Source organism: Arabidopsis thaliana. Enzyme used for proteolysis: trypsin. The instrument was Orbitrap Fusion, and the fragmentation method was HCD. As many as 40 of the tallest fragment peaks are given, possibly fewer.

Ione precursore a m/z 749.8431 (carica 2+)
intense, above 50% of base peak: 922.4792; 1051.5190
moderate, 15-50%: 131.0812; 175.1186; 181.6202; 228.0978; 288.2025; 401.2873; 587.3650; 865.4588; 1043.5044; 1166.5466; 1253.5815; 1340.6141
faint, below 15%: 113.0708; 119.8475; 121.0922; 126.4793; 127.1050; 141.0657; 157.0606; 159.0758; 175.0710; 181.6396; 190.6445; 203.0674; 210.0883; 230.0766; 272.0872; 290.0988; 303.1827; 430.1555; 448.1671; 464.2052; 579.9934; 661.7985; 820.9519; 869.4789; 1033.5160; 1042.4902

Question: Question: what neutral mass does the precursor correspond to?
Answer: 1497.672 Da; that is (m/z − 1.00728) times 2.

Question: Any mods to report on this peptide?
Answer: None.

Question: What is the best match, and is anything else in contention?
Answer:
* GTSSDEGDYWLIR (secure, 99%)

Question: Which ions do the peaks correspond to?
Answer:
131.0812,a2
141.0657,b2-H2O
157.0606,int SS-H2O
159.0758,b2
175.0710,int SS
175.1186,y1
203.0674,int SD
228.0978,b3-H2O
272.0872,int SSD-H2O
288.2025,y2
290.0988,int SSD
401.2873,y3
430.1555,b5-H2O
448.1671,b5
587.3650,y4
661.7985,y11-H2O++
865.4588,y6
922.4792,y7
1033.5160,y8-H2O
1051.5190,y8
1166.5466,y9
1253.5815,y10
1340.6141,y11

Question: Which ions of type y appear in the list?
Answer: y1, y2, y3, y4, y6, y7, y8, y9, y10 and y11.

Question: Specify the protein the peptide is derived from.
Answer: Probable cysteine protease RDL3 (RDL3, Q9LXW3), residues 298 to 310; number of other genes with the same peptide: 4.

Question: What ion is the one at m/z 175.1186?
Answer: m/z 175.1186: y1, the last residue (R), charge 1+.

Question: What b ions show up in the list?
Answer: b2 and b5.